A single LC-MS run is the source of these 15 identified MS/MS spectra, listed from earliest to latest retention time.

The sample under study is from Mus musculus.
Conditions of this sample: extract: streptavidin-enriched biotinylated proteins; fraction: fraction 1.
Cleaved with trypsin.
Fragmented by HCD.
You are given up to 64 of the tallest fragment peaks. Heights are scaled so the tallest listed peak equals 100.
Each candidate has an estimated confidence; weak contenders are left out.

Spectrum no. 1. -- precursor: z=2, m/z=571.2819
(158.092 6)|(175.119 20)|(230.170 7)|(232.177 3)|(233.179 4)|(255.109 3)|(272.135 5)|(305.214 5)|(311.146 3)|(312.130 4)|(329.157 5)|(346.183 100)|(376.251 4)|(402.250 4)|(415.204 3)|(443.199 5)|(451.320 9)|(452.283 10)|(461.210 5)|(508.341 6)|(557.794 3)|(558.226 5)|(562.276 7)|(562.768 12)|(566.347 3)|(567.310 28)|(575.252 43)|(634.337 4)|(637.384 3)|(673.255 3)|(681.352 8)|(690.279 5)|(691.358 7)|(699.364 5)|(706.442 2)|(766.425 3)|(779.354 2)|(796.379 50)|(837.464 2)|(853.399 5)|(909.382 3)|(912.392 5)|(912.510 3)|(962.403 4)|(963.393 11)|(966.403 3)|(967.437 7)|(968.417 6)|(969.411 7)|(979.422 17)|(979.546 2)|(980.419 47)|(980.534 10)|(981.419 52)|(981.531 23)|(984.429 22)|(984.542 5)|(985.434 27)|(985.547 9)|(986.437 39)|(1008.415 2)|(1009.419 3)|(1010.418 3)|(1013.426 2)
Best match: [TMTpro]-FDNN[Deamidated]GNR - 99%
Labelled peaks:
* 175.119 = y1+
* 346.183 = y3+
* 461.210 = y4+
* 575.252 = y5+
* 690.279 = y6+
* 452.283 = b1+
* 567.310 = b2+
* 681.352 = b3+
* 796.379 = b4+
* 853.399 = b5+
* 967.437 = b6+
* 158.092 = y1-NH3+
* 272.135 = y2-NH3+
* 329.157 = y3-NH3+
* 443.199 = y4-H2O+
* 558.226 = y5-NH3+
* 673.255 = y6-NH3+
* 779.354 = b4-NH3+
* 562.276 = prec-H2O++
* 562.768 = prec-NH3++
* 305.214 = intact tag

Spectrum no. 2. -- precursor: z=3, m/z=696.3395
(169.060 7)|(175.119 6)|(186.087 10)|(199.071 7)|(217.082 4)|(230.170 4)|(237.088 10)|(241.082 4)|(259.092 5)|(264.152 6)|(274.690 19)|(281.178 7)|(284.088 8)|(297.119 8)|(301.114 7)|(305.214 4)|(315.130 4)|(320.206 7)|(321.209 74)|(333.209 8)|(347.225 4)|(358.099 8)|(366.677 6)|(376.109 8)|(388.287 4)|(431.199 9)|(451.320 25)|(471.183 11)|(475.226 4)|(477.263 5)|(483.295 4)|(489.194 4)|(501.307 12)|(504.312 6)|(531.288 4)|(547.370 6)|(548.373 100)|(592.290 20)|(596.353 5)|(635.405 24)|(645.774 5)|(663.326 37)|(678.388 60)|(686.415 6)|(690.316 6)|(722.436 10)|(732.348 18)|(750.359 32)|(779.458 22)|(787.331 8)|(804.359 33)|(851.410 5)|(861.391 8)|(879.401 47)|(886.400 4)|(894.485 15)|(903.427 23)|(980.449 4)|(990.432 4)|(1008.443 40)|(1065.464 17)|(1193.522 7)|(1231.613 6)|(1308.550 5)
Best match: [TMTpro]-GDDASEEGQN[Deamidated]GSSPK[TMTpro] - 99%
Labelled peaks:
* 451.320 = y1+
* 548.373 = y2+
* 274.690 = y2++
* 635.405 = y3+
* 722.436 = y4+
* 779.458 = y5+
* 894.485 = y6+
* 477.263 = b2+
* 592.290 = b3+
* 663.326 = b4+
* 750.359 = b5+
* 879.401 = b6+
* 1008.443 = b7+
* 1065.464 = b8+
* 1193.522 = b9+
* 1308.550 = b10+
* 732.348 = b5-H2O+
* 861.391 = b6-H2O+
* 990.432 = b7-H2O+
* 851.410 = a6+
* 980.449 = a7+
* 186.087 = GQ internal
* 199.071 = SE-H2O internal
* 217.082 = SE internal
* 241.082 = EE-H2O internal
* 259.092 = EE internal
* 297.119 = EGQ-H2O internal
* 301.114 = GQN[Deamidated] internal
* 315.130 = EGQ internal
* 305.214 = intact tag

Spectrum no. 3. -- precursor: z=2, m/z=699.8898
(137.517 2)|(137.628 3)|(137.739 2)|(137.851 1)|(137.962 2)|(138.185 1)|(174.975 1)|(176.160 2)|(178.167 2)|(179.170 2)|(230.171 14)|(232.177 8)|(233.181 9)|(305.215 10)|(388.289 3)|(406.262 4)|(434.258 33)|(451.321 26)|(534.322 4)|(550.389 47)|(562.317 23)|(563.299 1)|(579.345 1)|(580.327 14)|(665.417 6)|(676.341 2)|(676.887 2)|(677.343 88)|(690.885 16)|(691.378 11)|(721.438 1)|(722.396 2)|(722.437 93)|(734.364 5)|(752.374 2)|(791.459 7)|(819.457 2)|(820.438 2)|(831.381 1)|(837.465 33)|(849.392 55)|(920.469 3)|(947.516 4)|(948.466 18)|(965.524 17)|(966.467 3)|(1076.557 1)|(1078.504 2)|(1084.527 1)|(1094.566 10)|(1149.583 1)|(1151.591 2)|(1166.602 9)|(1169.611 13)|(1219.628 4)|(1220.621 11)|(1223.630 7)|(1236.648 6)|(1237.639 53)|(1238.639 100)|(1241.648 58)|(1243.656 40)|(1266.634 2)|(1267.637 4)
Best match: [TMTpro]-EQN[Deamidated]GDVK[TMTpro] - 99%
Labelled peaks:
* 451.321 = y1+
* 550.389 = y2+
* 665.417 = y3+
* 722.437 = y4+
* 837.465 = y5+
* 965.524 = y6+
* 434.258 = b1+
* 562.317 = b2+
* 677.343 = b3+
* 734.364 = b4+
* 849.392 = b5+
* 948.466 = b6+
* 819.457 = y5-H2O+
* 820.438 = y5-NH3+
* 947.516 = y6-H2O+
* 831.381 = b5-H2O+
* 406.262 = a1+
* 534.322 = a2+
* 920.469 = a6+
* 690.885 = prec-H2O++
* 691.378 = prec-NH3++
* 305.215 = intact tag

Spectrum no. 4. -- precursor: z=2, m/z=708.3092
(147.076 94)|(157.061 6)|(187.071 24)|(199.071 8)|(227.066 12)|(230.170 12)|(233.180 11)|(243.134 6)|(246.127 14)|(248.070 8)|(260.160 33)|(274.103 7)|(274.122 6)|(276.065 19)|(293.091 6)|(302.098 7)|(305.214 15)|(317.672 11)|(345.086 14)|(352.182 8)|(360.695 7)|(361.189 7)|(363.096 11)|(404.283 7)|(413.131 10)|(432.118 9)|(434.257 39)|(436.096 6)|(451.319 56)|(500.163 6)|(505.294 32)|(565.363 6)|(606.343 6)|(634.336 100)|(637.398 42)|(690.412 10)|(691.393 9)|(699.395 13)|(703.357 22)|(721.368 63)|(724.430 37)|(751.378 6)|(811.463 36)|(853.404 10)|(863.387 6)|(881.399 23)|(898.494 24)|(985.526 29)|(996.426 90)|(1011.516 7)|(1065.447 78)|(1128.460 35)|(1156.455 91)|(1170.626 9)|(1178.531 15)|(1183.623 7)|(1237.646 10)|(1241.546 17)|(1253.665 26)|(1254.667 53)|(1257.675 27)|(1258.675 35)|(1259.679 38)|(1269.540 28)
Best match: [TMTpro]-EAESC[Carbamidomethyl]DC[Carbamidomethyl]LQ - 99%
Labelled peaks:
* 147.076 = y1+
* 260.160 = y2+
* 434.257 = b1+
* 505.294 = b2+
* 634.336 = b3+
* 721.368 = b4+
* 881.399 = b5+
* 996.426 = b6+
* 1156.455 = b7+
* 1269.540 = b8+
* 243.134 = y2-NH3+
* 703.357 = b4-H2O+
* 863.387 = b5-H2O+
* 606.343 = a3+
* 853.404 = a5+
* 1128.460 = a7+
* 1241.546 = a8+
* 246.127 = C[Carbamidomethyl]L-CO internal
* 248.070 = SC[Carbamidomethyl] internal
* 274.122 = C[Carbamidomethyl]L internal
* 276.065 = C[Carbamidomethyl]D internal
* 345.086 = SC[Carbamidomethyl]D-H2O internal
* 363.096 = SC[Carbamidomethyl]D internal
* 436.096 = C[Carbamidomethyl]DC[Carbamidomethyl] internal
* 305.214 = intact tag

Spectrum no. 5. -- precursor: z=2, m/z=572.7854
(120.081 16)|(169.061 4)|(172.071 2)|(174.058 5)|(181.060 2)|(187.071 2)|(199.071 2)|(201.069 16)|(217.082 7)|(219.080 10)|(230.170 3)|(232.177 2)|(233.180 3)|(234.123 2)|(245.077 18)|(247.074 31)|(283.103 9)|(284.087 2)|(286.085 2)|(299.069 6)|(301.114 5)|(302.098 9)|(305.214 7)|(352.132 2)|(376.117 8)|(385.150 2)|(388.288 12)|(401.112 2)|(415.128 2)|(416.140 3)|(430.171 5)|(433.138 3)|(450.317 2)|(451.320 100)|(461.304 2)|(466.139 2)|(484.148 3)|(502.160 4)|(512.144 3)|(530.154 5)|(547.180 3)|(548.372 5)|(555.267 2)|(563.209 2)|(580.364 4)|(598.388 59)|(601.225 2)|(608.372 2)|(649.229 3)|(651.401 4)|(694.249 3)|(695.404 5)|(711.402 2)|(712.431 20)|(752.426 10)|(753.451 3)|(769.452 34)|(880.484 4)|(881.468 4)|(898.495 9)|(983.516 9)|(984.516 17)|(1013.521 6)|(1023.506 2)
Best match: MDEGNFK[TMTpro] - 99%
Labelled peaks:
* 451.320 = y1+
* 598.388 = y2+
* 712.431 = y3+
* 769.452 = y4+
* 898.495 = y5+
* 1013.521 = y6+
* 247.074 = b2+
* 376.117 = b3+
* 433.138 = b4+
* 547.180 = b5+
* 694.249 = b6+
* 695.404 = y3-NH3+
* 752.426 = y4-NH3+
* 880.484 = y5-H2O+
* 881.468 = y5-NH3+
* 415.128 = b4-H2O+
* 530.154 = b5-NH3+
* 219.080 = a2+
* 169.061 = EG-H2O internal
* 172.071 = GN internal
* 187.071 = EG internal
* 217.082 = DE-CO internal
* 245.077 = DE internal
* 283.103 = EGN-H2O internal
* 284.087 = DEG-H2O internal
* 301.114 = EGN internal
* 302.098 = DEG internal
* 416.140 = DEGN internal
* 120.081 = F immonium
* 305.214 = intact tag

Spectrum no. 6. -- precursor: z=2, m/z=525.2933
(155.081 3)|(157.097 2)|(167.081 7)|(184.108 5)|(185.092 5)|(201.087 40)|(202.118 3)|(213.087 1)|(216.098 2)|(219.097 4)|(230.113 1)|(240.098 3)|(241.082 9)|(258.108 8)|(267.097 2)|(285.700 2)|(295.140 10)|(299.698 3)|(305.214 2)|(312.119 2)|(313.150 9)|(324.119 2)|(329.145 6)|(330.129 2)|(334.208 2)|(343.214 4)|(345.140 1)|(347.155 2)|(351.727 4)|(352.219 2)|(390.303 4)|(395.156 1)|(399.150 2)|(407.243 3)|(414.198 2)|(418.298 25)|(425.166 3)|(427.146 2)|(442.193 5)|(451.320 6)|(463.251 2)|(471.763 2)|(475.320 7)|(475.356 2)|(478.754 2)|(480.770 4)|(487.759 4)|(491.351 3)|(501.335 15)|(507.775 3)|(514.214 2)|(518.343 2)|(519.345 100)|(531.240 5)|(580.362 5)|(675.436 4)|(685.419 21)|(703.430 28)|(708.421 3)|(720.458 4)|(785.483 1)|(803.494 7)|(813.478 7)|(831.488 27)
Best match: [TMTpro]-LTPSQEA - 85%
Labelled peaks:
* 219.097 = y2+
* 347.155 = y3+
* 531.240 = y5+
* 418.298 = b1+
* 519.345 = b2+
* 703.430 = b4+
* 831.488 = b5+
* 201.087 = y2-H2O+
* 329.145 = y3-H2O+
* 330.129 = y3-NH3+
* 514.214 = y5-NH3+
* 501.335 = b2-H2O+
* 685.419 = b4-H2O+
* 813.478 = b5-H2O+
* 390.303 = a1+
* 491.351 = a2+
* 675.436 = a4+
* 803.494 = a5+
* 157.097 = PS-CO internal
* 167.081 = PS-H2O internal
* 185.092 = PS internal
* 216.098 = SQ internal
* 230.113 = QE-CO internal
* 240.098 = QE-H2O internal
* 258.108 = QE internal
* 295.140 = PSQ-H2O internal
* 313.150 = PSQ internal
* 345.140 = SQE internal
* 414.198 = TPSQ internal
* 442.193 = PSQE internal
* 305.214 = intact tag

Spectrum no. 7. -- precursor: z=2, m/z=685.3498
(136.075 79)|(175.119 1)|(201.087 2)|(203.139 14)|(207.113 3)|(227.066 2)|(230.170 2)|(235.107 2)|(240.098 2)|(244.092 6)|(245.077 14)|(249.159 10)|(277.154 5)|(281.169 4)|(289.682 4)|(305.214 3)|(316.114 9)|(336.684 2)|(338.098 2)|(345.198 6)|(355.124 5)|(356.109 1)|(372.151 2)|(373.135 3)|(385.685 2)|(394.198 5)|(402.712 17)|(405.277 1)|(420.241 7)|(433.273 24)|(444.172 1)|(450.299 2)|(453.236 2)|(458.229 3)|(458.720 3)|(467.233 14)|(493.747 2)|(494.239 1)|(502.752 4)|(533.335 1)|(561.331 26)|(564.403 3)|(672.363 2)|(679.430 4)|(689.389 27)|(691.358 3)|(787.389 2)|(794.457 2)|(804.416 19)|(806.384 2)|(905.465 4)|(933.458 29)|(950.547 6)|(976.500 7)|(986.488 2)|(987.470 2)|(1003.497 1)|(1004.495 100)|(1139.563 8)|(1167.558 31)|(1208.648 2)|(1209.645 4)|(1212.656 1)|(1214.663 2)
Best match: [TMTpro]-QQQDEAYLA - 99%
Labelled peaks:
* 203.139 = y2+
* 433.273 = b1+
* 561.331 = b2+
* 689.389 = b3+
* 804.416 = b4+
* 933.458 = b5+
* 1004.495 = b6+
* 1167.558 = b7+
* 672.363 = b3-NH3+
* 787.389 = b4-NH3+
* 986.488 = b6-H2O+
* 987.470 = b6-NH3+
* 405.277 = a1+
* 533.335 = a2+
* 905.465 = a5+
* 976.500 = a6+
* 1139.563 = a7+
* 201.087 = EA internal
* 207.113 = AY-CO internal
* 227.066 = DE-H2O internal
* 235.107 = AY internal
* 244.092 = QD internal
* 245.077 = DE internal
* 249.159 = YL-CO internal
* 277.154 = YL internal
* 316.114 = DEA internal
* 355.124 = QDE-H2O internal
* 372.151 = QQD internal
* 373.135 = QDE internal
* 444.172 = QDEA internal
* 136.075 = Y immonium
* 305.214 = intact tag

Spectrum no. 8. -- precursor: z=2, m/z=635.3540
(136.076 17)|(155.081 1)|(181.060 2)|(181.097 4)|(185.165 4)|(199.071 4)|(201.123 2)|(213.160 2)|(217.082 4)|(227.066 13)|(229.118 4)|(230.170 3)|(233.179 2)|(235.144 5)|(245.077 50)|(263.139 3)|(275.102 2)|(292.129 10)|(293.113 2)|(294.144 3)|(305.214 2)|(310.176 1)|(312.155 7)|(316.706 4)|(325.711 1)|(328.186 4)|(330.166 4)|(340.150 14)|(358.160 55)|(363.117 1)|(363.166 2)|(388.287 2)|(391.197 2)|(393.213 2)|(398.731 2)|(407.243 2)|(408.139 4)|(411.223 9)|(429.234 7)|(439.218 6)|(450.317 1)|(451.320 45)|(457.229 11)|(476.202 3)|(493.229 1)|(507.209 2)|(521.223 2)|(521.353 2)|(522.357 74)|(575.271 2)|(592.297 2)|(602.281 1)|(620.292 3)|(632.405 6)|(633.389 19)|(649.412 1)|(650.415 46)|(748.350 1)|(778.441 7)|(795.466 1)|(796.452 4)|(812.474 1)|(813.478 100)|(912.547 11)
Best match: EDLVYQAK[TMTpro] - 99%
Labelled peaks:
* 451.320 = y1+
* 522.357 = y2+
* 650.415 = y3+
* 813.478 = y4+
* 407.243 = y4++
* 912.547 = y5+
* 245.077 = b2+
* 358.160 = b3+
* 457.229 = b4+
* 620.292 = b5+
* 748.350 = b6+
* 632.405 = y3-H2O+
* 633.389 = y3-NH3+
* 795.466 = y4-H2O+
* 796.452 = y4-NH3+
* 398.731 = y4-NH3++
* 227.066 = b2-H2O+
* 340.150 = b3-H2O+
* 439.218 = b4-H2O+
* 602.281 = b5-H2O+
* 217.082 = a2+
* 330.166 = a3+
* 429.234 = a4+
* 592.297 = a5+
* 185.165 = LV-CO internal
* 201.123 = DL-CO internal
* 213.160 = LV internal
* 229.118 = DL internal
* 235.144 = VY-CO internal
* 263.139 = VY internal
* 292.129 = YQ internal
* 328.186 = DLV internal
* 363.166 = YQA internal
* 391.197 = VYQ internal
* 136.076 = Y immonium
* 305.214 = intact tag

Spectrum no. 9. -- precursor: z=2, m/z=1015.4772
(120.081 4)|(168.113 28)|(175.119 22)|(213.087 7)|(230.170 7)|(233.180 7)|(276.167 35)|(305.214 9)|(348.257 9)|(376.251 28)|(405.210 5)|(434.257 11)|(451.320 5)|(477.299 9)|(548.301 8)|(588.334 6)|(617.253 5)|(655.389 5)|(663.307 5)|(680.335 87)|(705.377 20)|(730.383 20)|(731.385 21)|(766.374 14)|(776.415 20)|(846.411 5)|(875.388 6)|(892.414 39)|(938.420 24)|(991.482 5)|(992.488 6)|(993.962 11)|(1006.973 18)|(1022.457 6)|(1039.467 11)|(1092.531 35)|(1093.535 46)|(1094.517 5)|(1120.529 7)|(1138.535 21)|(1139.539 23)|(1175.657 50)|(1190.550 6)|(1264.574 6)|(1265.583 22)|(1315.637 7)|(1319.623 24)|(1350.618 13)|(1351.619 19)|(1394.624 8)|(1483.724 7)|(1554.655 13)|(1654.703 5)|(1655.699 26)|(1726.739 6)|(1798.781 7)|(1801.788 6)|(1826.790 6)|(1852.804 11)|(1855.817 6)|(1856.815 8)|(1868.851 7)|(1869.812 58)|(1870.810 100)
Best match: [TMTpro]-ATC[Carbamidomethyl]EGDTVPDFQETR - 99%
Labelled peaks:
* 175.119 = y1+
* 276.167 = y2+
* 405.210 = y3+
* 680.335 = y5+
* 892.414 = y7+
* 991.482 = y8+
* 1092.531 = y9+
* 1264.574 = y11+
* 1654.703 = y14+
* 376.251 = b1+
* 477.299 = b2+
* 766.374 = b4+
* 938.420 = b6+
* 1039.467 = b7+
* 1138.535 = b8+
* 1350.618 = b10+
* 1855.817 = b14+
* 663.307 = y5-NH3+
* 875.388 = y7-NH3+
* 1120.529 = b8-H2O+
* 348.257 = a1+
* 617.253 = PDFQE internal
* 120.081 = F immonium
* 305.214 = intact tag
* 992.488 = y8+ isotope
* 1093.535 = y9+ isotope
* 1139.539 = b8+ isotope
* 1351.619 = b10+ isotope
* 1856.815 = b14+ isotope

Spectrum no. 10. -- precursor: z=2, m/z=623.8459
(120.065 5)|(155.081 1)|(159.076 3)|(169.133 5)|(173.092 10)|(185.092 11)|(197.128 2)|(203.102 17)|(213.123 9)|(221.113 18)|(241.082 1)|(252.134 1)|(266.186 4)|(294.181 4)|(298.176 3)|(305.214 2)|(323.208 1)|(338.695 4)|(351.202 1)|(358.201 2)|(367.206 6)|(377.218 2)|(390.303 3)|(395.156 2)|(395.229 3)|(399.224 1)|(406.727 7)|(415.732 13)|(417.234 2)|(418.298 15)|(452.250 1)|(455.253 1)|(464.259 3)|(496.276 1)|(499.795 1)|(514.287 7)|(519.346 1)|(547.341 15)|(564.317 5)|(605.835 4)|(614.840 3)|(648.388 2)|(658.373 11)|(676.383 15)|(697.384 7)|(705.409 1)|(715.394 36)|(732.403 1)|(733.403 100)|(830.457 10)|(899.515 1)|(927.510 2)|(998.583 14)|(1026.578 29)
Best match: [TMTpro]-LEEGPPVTT - 99%
Labelled peaks:
* 120.065 = y1+
* 221.113 = y2+
* 417.234 = y4+
* 514.287 = y5+
* 418.298 = b1+
* 547.341 = b2+
* 676.383 = b3+
* 733.403 = b4+
* 830.457 = b5+
* 927.510 = b6+
* 1026.578 = b7+
* 203.102 = y2-H2O+
* 399.224 = y4-H2O+
* 496.276 = y5-H2O+
* 658.373 = b3-H2O+
* 715.394 = b4-H2O+
* 390.303 = a1+
* 519.346 = a2+
* 648.388 = a3+
* 705.409 = a4+
* 899.515 = a6+
* 998.583 = a7+
* 614.840 = prec-H2O++
* 155.081 = GP internal
* 169.133 = PV-CO internal
* 197.128 = PV internal
* 252.134 = GPP internal
* 294.181 = PPV internal
* 298.176 = PVT internal
* 351.202 = GPPV internal
* 395.229 = PPVT internal
* 305.214 = intact tag

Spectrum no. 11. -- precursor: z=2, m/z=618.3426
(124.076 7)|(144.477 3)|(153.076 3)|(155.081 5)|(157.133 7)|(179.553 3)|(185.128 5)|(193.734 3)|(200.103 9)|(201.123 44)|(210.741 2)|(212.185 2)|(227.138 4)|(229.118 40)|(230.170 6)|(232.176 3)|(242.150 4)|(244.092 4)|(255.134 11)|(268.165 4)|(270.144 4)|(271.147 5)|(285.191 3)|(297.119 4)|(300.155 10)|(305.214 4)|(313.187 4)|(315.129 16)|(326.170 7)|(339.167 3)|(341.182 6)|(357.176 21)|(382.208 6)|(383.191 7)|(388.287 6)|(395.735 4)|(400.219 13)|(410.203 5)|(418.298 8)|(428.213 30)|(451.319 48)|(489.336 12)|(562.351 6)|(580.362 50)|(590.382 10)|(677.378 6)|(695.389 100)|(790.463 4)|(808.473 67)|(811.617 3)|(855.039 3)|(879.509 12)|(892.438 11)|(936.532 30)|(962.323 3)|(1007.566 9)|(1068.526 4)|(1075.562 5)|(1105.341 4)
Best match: DLAGALDEK[TMTpro] - 99%
Labelled peaks:
* 451.319 = y1+
* 580.362 = y2+
* 695.389 = y3+
* 808.473 = y4+
* 879.509 = y5+
* 936.532 = y6+
* 1007.566 = y7+
* 229.118 = b2+
* 300.155 = b3+
* 357.176 = b4+
* 428.213 = b5+
* 562.351 = y2-H2O+
* 677.378 = y3-H2O+
* 790.463 = y4-H2O+
* 395.735 = y4-H2O++
* 339.167 = b4-H2O+
* 410.203 = b5-H2O+
* 201.123 = a2+
* 400.219 = a5+
* 157.133 = LA-CO internal
* 185.128 = LA internal
* 200.103 = AGA internal
* 242.150 = LAG internal
* 313.187 = LAGA internal
* 305.214 = intact tag

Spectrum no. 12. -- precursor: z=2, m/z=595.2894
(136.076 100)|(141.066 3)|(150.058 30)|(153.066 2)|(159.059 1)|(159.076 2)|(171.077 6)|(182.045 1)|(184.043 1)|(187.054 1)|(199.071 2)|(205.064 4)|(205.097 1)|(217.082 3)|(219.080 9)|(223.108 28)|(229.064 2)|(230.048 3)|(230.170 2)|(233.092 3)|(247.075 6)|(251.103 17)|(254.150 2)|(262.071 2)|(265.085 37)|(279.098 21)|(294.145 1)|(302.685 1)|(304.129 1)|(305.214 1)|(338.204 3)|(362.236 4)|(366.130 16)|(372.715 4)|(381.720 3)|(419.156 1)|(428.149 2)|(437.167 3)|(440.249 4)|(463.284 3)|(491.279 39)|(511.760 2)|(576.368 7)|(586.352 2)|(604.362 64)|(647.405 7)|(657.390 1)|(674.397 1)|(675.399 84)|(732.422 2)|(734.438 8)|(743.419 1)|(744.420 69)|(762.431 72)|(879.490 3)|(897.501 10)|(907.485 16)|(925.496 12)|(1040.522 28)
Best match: [TMTpro]-GELASYDM - 99%
Labelled peaks:
* 150.058 = y1+
* 265.085 = y2+
* 428.149 = y3+
* 362.236 = b1+
* 491.279 = b2+
* 604.362 = b3+
* 675.399 = b4+
* 762.431 = b5+
* 925.496 = b6+
* 1040.522 = b7+
* 247.075 = y2-H2O+
* 586.352 = b3-H2O+
* 657.390 = b4-H2O+
* 744.420 = b5-H2O+
* 907.485 = b6-H2O+
* 463.284 = a2+
* 576.368 = a3+
* 647.405 = a4+
* 734.438 = a5+
* 897.501 = a6+
* 141.066 = AS-H2O internal
* 159.076 = AS internal
* 223.108 = SY-CO internal
* 233.092 = SY-H2O internal
* 251.103 = SY internal
* 279.098 = YD internal
* 366.130 = SYD internal
* 437.167 = ASYD internal
* 136.076 = Y immonium
* 305.214 = intact tag

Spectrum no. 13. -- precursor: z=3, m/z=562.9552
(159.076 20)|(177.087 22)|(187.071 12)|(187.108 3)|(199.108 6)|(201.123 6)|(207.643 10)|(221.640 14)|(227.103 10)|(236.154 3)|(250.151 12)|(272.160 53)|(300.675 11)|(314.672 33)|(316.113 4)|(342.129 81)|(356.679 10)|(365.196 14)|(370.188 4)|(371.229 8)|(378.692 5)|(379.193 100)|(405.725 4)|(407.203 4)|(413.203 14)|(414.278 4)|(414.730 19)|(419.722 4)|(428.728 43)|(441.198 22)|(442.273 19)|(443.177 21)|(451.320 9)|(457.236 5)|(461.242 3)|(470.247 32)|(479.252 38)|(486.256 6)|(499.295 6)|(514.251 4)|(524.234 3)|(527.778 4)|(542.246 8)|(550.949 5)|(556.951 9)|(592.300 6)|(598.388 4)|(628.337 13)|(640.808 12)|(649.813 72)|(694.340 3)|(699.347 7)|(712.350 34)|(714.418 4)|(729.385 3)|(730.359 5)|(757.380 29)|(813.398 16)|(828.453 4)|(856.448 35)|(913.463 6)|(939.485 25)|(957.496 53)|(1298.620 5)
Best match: [TMTpro]-HGEEVTPEDVLSA - 99%
Labelled peaks:
* 177.087 = y2+
* 730.359 = y7+
* 442.273 = b1+
* 221.640 = b1++
* 499.295 = b2+
* 250.151 = b2++
* 628.337 = b3+
* 314.672 = b3++
* 757.380 = b4+
* 379.193 = b4++
* 856.448 = b5+
* 428.728 = b5++
* 957.496 = b6+
* 479.252 = b6++
* 527.778 = b7++
* 592.300 = b8++
* 1298.620 = b9+
* 649.813 = b9++
* 699.347 = b10++
* 159.076 = y2-H2O+
* 272.160 = y3-H2O+
* 371.229 = y4-H2O+
* 486.256 = y5-H2O+
* 712.350 = y7-H2O+
* 813.398 = y8-H2O+
* 370.188 = b4-H2O++
* 419.722 = b5-H2O++
* 939.485 = b6-H2O+
* 470.247 = b6-H2O++
* 640.808 = b9-H2O++
* 414.278 = a1+
* 729.385 = a4+
* 828.453 = a5+
* 556.951 = prec-H2O+++
* 187.071 = GE internal
* 199.108 = TP internal
* 201.123 = VT internal
* 227.103 = PE internal
* 316.113 = GEE internal
* 342.129 = PED internal
* 441.198 = PEDV internal
* 443.177 = TPED internal

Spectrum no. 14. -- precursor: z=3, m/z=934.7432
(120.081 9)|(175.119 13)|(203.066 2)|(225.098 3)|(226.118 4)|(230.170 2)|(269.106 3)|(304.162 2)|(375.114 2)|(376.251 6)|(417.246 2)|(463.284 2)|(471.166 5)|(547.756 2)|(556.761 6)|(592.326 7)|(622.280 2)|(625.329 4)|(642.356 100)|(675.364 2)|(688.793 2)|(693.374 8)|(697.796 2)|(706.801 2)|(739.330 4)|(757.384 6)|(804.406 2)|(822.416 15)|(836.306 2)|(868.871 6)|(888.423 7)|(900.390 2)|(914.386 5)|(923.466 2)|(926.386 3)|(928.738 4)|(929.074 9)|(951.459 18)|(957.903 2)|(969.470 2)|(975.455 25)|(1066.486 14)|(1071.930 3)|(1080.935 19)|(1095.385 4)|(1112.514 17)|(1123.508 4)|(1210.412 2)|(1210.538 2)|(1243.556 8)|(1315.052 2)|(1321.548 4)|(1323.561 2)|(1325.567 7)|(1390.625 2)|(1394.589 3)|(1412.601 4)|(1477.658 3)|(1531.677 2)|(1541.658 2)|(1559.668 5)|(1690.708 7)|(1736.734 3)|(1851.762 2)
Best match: [TMTpro]-ASETEEN[Deamidated]GSDSFMHSMDPQLER - 99%
Labelled peaks:
* 175.119 = y1+
* 304.162 = y2+
* 417.246 = y3+
* 642.356 = y5+
* 757.384 = y6+
* 888.423 = y7+
* 975.455 = y8+
* 1112.514 = y9+
* 556.761 = y9++
* 1243.556 = y10+
* 622.280 = y10++
* 1390.625 = y11+
* 1477.658 = y12+
* 739.330 = y12++
* 1736.734 = y15+
* 868.871 = y15++
* 1851.762 = y16+
* 926.386 = y16++
* 376.251 = b1+
* 463.284 = b2+
* 592.326 = b3+
* 693.374 = b4+
* 822.416 = b5+
* 951.459 = b6+
* 1066.486 = b7+
* 1123.508 = b8+
* 1210.538 = b9+
* 1325.567 = b10+
* 1412.601 = b11+
* 1559.668 = b12+
* 1690.708 = b13+
* 914.386 = b14++
* 957.903 = b15++
* 1080.935 = b17++
* 625.329 = y5-NH3+
* 547.756 = y9-H2O++
* 675.364 = b4-H2O+
* 804.406 = b5-H2O+
* 1394.589 = b11-H2O+
* 1541.658 = b12-H2O+
* 1071.930 = b17-H2O++
* 923.466 = a6+
* 1531.677 = a12+
* 928.738 = prec-H2O+++
* 929.074 = prec-NH3+++
* 203.066 = SD internal
* 225.098 = HS internal
* 226.118 = PQ internal
* 269.106 = MH internal
* 375.114 = N[Deamidated]GSD internal
* 471.166 = HSMD internal
* 120.081 = F immonium

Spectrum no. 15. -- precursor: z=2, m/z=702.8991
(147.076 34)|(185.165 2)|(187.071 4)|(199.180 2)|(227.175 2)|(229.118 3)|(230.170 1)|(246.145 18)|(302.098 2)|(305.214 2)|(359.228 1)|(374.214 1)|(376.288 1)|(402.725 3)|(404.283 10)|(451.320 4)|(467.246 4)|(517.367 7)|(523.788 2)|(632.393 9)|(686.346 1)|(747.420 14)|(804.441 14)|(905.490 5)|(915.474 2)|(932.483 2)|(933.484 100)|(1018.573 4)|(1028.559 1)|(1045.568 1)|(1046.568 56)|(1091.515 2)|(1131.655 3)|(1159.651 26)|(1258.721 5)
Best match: [TMTpro]-VLDDGELLVQ - 99%
Labelled peaks:
* 147.076 = y1+
* 246.145 = y2+
* 359.228 = y3+
* 404.283 = b1+
* 517.367 = b2+
* 632.393 = b3+
* 747.420 = b4+
* 804.441 = b5+
* 933.484 = b6+
* 1046.568 = b7+
* 1159.651 = b8+
* 1258.721 = b9+
* 229.118 = y2-NH3+
* 915.474 = b6-H2O+
* 1028.559 = b7-H2O+
* 376.288 = a1+
* 905.490 = a6+
* 1018.573 = a7+
* 1131.655 = a8+
* 187.071 = GE internal
* 199.180 = LL-CO internal
* 227.175 = LL internal
* 302.098 = DGE internal
* 305.214 = intact tag